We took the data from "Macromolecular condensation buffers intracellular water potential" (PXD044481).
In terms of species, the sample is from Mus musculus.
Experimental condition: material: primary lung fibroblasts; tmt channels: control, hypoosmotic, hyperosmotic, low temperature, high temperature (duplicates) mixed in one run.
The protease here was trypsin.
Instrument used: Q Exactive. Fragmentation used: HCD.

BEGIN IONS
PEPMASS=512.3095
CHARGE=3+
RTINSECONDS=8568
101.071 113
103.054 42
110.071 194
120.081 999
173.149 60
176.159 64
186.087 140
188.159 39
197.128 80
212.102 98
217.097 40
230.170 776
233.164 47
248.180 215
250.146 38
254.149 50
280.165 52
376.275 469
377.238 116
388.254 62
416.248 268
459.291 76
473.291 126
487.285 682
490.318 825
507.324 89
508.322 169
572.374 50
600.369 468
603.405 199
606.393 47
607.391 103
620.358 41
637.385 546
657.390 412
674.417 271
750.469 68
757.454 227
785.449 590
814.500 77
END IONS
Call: (+229.16)-WALGQIFNK(+229.16), 99%
Modified residues: a TMT 6/10/11-plex tag on the N-terminus and a TMT 6/10/11-plex tag on K9
Chemical formula: C68[13C]8H117N15[15N]2O16
Bond coverage: 8 of 8
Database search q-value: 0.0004
Source protein: Alpha-1,3-mannosyl-glycoprotein 2-beta-N-acetylglucosaminyltransferase (Mgat1, P27808)
Residues: 193-201
Taxon: Mus musculus
Precursor neutral mass: 1533.907 Da
Peak assignments:
101.071	imm. Q
120.081	imm. F
186.087	internal-GQ
230.170	whole tag
376.275	y(1)
388.254	a(1)
416.248	b(1)
459.291	a(2)
473.291	y(2)-NH3
487.285	b(2)
490.318	y(2)
572.374	a(3)
600.369	b(3)
620.358	y(3)-NH3
637.385	y(3)
657.390	b(4)
750.469	y(4)
757.454	a(5)
785.449	b(5)